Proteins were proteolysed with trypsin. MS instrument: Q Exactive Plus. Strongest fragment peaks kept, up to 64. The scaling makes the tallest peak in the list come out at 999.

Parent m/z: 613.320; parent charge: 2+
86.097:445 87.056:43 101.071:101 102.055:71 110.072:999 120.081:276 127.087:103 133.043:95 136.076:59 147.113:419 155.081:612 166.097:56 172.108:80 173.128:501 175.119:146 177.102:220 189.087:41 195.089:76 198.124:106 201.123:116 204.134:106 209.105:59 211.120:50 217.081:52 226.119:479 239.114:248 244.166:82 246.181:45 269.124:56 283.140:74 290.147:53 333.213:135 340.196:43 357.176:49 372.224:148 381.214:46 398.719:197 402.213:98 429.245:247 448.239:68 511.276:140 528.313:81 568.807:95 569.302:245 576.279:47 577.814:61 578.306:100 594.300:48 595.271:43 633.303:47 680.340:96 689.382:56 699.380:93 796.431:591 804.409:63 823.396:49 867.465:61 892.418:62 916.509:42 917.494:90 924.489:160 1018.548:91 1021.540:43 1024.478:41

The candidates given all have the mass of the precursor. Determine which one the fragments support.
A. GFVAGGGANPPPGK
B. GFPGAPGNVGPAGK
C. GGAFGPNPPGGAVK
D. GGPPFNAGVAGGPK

B; GFPGAPGNVGPAGK. Matching b and y ions: 4 for A, 12 for B, 3 for C and 5 for D.

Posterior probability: 99%
Peak annotations:
147.113 y1+
204.134 y2+
372.224 y4+
429.245 y5+
528.313 y6+
699.380 y8+
796.431 y9+
398.719 y9++
867.465 y10+
924.489 y11+
1021.540 y12+
511.276 y12++
177.102 a2+
226.119 PGA internal
269.124 PGN internal
283.140 GAPG internal
87.056 immonium N
120.081 immonium F